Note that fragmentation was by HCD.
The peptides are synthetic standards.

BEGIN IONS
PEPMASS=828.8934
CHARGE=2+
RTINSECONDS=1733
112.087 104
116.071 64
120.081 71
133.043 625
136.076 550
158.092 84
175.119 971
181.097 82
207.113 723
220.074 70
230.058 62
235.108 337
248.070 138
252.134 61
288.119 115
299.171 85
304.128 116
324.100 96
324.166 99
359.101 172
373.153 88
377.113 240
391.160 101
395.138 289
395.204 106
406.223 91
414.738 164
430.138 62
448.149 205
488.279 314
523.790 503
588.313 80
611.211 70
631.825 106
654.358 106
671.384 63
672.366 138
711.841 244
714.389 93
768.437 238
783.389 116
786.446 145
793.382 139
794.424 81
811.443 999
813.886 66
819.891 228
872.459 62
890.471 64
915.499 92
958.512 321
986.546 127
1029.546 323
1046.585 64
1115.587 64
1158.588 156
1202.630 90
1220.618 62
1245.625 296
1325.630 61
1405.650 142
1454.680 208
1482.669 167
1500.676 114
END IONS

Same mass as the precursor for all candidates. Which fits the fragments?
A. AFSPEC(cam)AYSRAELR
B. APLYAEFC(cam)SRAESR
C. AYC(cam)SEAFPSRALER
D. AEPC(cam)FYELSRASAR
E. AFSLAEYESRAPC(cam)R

The peptide is AYC(cam)SEAFPSRALER (C).

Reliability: near certain, 99%
Peak identities:
| m/z | ion |
|---|---|
| 811.443 | y7-NH3 |
| 175.119 | y1 |
| 207.113 | a2 |
| 133.043 | C(cam) immonium |
| 136.076 | Y immonium |
| 523.790 | y9++ |
| 235.108 | b2 |
| 1029.546 | y9-NH3 |
| 958.512 | y8-NH3 |
| 488.279 | y4 |
| 1245.625 | y11-NH3 |
| 395.138 | b3 |
| 711.841 | y12++ |
| 377.113 | int C(cam)SE |
| 819.891 | precursor-H2O++ |
| 1454.680 | a13 |
| 448.149 | int C(cam)SEA |
| 359.101 | int C(cam)SE-H2O |
| 1482.669 | b13 |
| 414.738 | y7++ |
| 1158.588 | y10-NH3 |
| 1405.650 | y12-NH3 |
| 793.382 | y13++ |
| 248.070 | int C(cam)S |
| 288.119 | int SEA |
| 631.825 | y11++ |
| 654.358 | int PSRALE |
| 112.087 | R-NH3 immonium |
| 324.100 | int YC(cam) |
| 714.389 | y6-NH3 |
| 406.223 | y7-NH3++ |
| 158.092 | y1-NH3 |
| 588.313 | y10++ |
| 120.081 | F immonium |
| 611.211 | b5 |
| 220.074 | int C(cam)S-CO |
| 1046.585 | y9 |
| 230.058 | int C(cam)S-H2O |